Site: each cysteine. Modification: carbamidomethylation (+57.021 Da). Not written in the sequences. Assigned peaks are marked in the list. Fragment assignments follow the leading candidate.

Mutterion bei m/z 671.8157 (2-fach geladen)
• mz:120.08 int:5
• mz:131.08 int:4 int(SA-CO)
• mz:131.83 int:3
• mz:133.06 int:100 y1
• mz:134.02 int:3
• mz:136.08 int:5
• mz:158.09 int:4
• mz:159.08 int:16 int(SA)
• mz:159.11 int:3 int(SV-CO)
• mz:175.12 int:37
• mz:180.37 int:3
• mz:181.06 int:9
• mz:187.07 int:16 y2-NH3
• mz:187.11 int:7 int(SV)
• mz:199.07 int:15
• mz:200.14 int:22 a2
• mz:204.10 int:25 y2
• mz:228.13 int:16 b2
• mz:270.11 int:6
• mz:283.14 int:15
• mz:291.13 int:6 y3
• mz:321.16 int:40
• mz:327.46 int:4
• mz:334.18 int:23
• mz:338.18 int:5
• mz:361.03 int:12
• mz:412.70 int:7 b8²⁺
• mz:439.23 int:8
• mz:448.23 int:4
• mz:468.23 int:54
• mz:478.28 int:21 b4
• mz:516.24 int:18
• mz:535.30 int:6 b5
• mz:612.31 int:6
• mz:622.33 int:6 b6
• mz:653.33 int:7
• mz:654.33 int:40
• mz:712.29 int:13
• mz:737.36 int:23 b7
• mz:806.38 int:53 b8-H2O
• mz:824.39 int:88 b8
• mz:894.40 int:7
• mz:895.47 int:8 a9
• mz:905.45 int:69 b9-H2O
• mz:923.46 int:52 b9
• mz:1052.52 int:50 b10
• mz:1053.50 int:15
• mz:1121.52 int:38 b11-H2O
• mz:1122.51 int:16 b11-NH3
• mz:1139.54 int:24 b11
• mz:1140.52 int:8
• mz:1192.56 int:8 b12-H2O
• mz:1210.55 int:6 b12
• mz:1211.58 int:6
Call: NIIHGSDSVESAN
How sure: 99%
Molecular formula: C54H87N17O23
Theoretical neutral mass: 1341.6161 Da
Mass error: +0.6 ppm
Matched intensity: 65%
Bonds covered: 10 of 12
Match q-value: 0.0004
Protein: Nucleoside diphosphate kinase (LOC113492544, A0A7E5VC21)
Position in protein: 139-151
Order not shown by the fragments: N1-I2, I3-H4

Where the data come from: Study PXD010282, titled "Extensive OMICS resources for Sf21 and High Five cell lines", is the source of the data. Species listed for the study: Spodoptera frugiperda and Trichoplusia ni. Sample conditions: strain: High Five; material: cells; extract: tryptic peptides, high pH reversed-phase prefractionated; method: MaxQuant Andromeda peak list, HCD FTMS. Digestion: trypsin. Note that fragments of known charge are reported as if singly charged.